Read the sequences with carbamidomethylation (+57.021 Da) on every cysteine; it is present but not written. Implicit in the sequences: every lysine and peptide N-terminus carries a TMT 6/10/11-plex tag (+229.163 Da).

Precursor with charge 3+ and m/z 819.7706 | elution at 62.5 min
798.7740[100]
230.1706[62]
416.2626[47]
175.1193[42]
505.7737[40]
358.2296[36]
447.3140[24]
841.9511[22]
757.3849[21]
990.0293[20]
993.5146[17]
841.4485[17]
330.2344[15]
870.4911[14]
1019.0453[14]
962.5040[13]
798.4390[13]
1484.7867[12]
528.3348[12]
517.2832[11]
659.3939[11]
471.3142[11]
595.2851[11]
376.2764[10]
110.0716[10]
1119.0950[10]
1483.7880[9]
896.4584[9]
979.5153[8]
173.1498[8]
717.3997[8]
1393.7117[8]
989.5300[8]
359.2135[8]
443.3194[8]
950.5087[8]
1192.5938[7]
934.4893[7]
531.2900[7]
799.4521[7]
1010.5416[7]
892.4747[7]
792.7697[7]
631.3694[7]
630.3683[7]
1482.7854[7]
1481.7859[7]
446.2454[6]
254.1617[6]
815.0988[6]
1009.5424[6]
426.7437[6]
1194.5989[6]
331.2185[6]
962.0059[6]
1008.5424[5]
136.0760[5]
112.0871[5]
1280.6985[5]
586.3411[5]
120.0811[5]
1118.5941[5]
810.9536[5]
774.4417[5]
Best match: QLGM(+15.99)TSAISLAEPRPEDLQR
Confidence: high, 99%
PTMs: oxidation on M4 | Chemical formula: C101[13C]4H178N29[15N]O35S | Calculated mass: 2456.2896 Da | Error: +0.1 ppm | Matched intensity: 50% | Protein: polynucleotide adenylyltransferase (hrg, A0A0B4KG96) | Position in protein: 27-46 | Observed mass: 2456.290 Da | Stretches of unproven order: M4-T5, S6-A7, I8-E12, P13-R14, P15-E16, L18-Q19
Labelled peaks:
imm R-NH3 112.0871
y1 175.1193
tag ion 230.1706
a1 330.2344
b1 358.2296
y3 416.2626
a2 443.3194
b2 471.3142
y8++ 505.7737
b3 528.3348
y4 531.2900
internal PRPED 595.2851
y6 757.3849
precursor-CH4SO+++ 798.4390
b6-CH4SO 799.4521
y15++ 841.4485
y15++ 13C 841.9511
b7-CH4SO 870.4911
y7-NH3 896.4584
b7 934.4893
y8-NH3 993.5146
y8 1010.5416
y12-NH3 1393.7117

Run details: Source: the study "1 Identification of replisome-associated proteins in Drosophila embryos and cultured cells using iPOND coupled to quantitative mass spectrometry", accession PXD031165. Sample species: Drosophila melanogaster. Recorded for this sample: extract: iPOND streptavidin pull-down of EdU-labelled nascent chromatin; multiplexed conditions: EdU pulse and thymidine chase replicates. Proteolysis: trypsin. Peptide fragmentation: HCD.